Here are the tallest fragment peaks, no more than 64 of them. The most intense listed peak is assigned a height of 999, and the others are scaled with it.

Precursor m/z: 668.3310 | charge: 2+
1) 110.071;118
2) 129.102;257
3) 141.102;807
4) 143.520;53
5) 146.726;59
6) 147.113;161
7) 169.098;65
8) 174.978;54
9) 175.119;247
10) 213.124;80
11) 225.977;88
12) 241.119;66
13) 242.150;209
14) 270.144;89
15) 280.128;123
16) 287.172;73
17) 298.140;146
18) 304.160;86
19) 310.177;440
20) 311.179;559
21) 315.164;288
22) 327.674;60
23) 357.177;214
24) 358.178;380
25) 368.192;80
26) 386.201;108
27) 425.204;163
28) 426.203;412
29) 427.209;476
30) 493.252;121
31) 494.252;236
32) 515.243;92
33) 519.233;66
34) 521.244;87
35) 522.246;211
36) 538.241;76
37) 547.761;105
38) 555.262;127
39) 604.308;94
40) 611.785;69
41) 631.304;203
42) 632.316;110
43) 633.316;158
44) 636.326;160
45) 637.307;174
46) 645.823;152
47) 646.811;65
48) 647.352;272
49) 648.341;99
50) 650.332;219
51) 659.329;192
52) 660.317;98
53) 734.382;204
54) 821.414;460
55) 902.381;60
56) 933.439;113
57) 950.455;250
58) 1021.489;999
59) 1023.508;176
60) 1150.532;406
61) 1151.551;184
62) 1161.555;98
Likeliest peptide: [Carbamidomethyl]-KEAESSPFVER (0.75) or K[Carbamidomethyl]EAESSPFVER (0.15)
The doubt is over which residue is modified.
Precursor neutral mass: 1334.647 Da
Peaks accounted for for the leading candidate: y1 = 175.119; a2 = 287.172; b2-NH3 = 298.140; y2 = 304.160; b2 = 315.164; b3-H2O = 368.192; b3 = 386.201; b4 = 515.243; y5 = 647.352; parent-H2O++ = 659.329; y6 = 734.382; y7 = 821.414; b8 = 933.439; y8 = 950.455; y9 = 1021.489; y10 = 1150.532; b10 = 1161.555

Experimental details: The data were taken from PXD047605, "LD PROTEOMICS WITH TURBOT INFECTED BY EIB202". Species of origin: Scophthalmus maximus. Recorded for this sample: material: liver lipid droplets; time: 48 hours post-injection; treatment: PBS injection (control). Peptides were produced with trypsin as the protease. Precursors were fragmented using HCD; instrument: Q Exactive HF.